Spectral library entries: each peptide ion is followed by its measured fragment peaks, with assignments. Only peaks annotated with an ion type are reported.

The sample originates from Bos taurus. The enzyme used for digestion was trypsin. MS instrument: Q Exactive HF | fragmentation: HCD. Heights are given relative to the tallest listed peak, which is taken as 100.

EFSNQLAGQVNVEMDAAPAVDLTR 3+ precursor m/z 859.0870
120.081 13 "imm(F)"
169.098 9 "internal-AP"
175.120 8 "y1"
186.088 5 "internal-GQ"
186.124 7 "y3-H2O^2"
187.144 7 "internal-LT-CO"
214.119 10 "internal-VN"
215.140 9 "internal-LT"
249.124 22 "a2"
277.119 13 "b2"
386.220 13 "y7^2"
389.251 11 "y3"
504.279 5 "y4"
588.235 9 "b5-H2O"
589.231 7 "b5-NH3"
603.343 7 "y5"
606.249 9 "b5"
674.375 6 "y6"
701.324 9 "b6-H2O"
702.316 8 "b6-NH3"
719.340 7 "b6"
771.435 100 "y7"
790.374 7 "b7"
842.475 26 "y8"
913.509 21 "y9"
975.446 7 "b9"
1028.537 22 "y10"
1074.507 6 "b10"
1159.576 20 "y11"
1270.623 5 "b12-NH3"
1288.619 18 "y12"
Reliability: near certain